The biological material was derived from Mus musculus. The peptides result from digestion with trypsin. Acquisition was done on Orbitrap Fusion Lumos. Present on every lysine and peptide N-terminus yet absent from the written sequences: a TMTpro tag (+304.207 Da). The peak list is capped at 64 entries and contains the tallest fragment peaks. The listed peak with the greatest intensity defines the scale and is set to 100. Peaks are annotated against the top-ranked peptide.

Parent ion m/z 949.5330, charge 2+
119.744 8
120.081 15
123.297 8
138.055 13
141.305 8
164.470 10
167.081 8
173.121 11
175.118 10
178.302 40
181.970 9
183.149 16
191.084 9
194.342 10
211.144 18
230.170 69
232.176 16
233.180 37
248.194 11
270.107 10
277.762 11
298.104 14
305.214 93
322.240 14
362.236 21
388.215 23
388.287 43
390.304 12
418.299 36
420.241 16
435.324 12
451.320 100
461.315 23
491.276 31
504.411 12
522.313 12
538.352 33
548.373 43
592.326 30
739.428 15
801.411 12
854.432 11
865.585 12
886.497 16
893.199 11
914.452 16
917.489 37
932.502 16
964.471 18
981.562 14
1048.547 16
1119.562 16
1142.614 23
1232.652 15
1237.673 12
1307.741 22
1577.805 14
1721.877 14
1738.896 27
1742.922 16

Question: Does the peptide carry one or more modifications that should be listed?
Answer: The answer is no.

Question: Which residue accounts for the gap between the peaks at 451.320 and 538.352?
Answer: Observed 87.032, residue mass 87.032, matched to serine (S).

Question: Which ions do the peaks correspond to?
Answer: tag ion (305.21) | b1 (362.24) | y1 (451.32) | b2 (491.28) | y2 (538.35) | b3 (592.33) | b6 (917.49) | b8 (1119.56) | b9 (1232.65)

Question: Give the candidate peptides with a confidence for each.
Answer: GETPLDMALQSK [0.99]